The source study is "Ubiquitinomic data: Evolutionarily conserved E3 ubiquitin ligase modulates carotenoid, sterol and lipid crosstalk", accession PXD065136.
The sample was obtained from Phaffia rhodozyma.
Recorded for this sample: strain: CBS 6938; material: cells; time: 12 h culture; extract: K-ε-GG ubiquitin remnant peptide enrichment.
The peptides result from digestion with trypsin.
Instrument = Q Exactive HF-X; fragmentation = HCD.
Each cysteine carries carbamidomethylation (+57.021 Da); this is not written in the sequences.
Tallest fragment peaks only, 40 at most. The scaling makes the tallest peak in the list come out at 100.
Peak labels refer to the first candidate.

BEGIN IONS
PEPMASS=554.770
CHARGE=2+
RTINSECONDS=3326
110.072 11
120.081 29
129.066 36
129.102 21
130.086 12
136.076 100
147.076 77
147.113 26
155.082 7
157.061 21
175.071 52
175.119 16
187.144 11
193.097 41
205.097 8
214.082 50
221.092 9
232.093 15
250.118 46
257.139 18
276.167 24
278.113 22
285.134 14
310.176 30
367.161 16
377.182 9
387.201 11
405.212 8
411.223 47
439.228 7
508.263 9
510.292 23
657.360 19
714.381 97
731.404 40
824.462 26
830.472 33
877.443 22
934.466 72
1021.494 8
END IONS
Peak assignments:
mz,ion
147.11,y1
310.18,y2
411.22,y3
510.29,y4
657.36,y5
714.38,y6
877.44,y7
439.23,y7^2
934.47,y8
1021.49,y9
175.07,b2
232.09,b3
129.10,y1-H2O
130.09,y1-NH3
157.06,b2-H2O
214.08,b3-H2O
147.08,a2
193.10,internal-GY-CO
205.10,internal-GF
221.09,internal-GY
278.11,internal-GYG
405.21,internal-GFVT
120.08,imm. F
136.08,imm. Y
Plausible peptides:
  SSGYGFVTYK, 0.99
Modified residues: none
Elemental formula: C52H73N11O16
Calculated monoisotopic mass: 1107.5237 Da
Share of listed intensity explained: 71%
Backbone bonds with an ion: 9 of 9
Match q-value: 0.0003
Protein: FOG: RRM domain (A0A0F7SM49)
Location: 74-83
Order not shown by the fragments: none